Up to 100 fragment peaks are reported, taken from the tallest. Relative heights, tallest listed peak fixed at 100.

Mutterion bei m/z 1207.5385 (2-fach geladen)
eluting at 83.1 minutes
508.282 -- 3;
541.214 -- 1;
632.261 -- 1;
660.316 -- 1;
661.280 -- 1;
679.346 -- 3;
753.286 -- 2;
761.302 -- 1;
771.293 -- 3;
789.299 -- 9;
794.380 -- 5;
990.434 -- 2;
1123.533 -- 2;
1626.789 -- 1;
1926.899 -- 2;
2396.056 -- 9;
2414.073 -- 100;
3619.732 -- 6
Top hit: EDGWATEPYELTDIDGNLYGR (90%)
Modifications: none
Chemical formula: C106H152N26O39
Calculated monoisotopic mass: 2413.0710 Da
Error: -3.5 ppm
Share of listed intensity explained: 84%
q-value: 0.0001
Neutral mass: 2413.062 Da
Order taken from the database: E1-W4, A5-E7, P8-L11, T12-I14, G16-N17, L18-R21
Matched peaks: 2414.07 precursor, 789.30 b7, 794.38 y7, 508.28 y4, 771.29 b7-H2O, 679.35 y6, 1926.90 y17, 1123.53 y10, 761.30 a7

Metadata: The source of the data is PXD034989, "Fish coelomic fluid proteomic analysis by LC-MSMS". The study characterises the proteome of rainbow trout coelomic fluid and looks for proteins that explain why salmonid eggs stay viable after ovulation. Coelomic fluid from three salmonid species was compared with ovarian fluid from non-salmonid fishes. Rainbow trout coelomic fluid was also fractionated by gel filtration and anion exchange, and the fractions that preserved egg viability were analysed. The enzyme used for digestion was trypsin. The peptides were measured on timsTOF Pro.